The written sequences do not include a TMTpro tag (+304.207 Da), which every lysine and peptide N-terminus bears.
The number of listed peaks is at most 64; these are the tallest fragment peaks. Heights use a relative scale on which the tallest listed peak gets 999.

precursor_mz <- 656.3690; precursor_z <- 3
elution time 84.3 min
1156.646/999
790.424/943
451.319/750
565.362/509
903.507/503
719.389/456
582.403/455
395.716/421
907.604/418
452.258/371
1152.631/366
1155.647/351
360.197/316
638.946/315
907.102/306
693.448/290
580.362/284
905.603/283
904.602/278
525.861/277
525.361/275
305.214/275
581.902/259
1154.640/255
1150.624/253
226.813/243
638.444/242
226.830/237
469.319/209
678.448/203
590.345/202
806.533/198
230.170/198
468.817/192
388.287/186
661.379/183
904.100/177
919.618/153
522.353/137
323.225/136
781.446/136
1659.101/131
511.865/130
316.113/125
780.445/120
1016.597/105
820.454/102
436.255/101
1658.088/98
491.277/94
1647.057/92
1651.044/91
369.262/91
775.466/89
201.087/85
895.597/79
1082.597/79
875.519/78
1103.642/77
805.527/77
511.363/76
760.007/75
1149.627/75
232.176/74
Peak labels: 305.214 tag ion; 316.113 int(AED); 451.319 y1; 491.277 b2; 565.362 y2; 590.345 b3; 678.448 y3; 719.389 b4; 790.424 b5; 875.519 a6; 903.507 b6
Possible peptides:
1. DAVEALAEDALNK [99%]
Mods: only the fixed ones
Precursor mass error: -0.8 ppm
Share of listed intensity explained: 27%
Taxon: Bdellovibrio bacteriovorus
Neutral mass: 1966.085 Da
Residues whose order the peaks leave open: D1-A2, A7-A10

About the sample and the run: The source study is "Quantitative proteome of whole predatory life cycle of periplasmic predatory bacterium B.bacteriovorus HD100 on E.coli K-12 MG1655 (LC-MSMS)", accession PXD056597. The analysed material came from Bdellovibrio bacteriovorus HD100. The sample: strain: HD100 and K-12 MG1655; material: cell pellet; genotype: wild type; medium: Ca/HEPES buffer. The peptides result from digestion with trypsin. Measured on Orbitrap Fusion Lumos.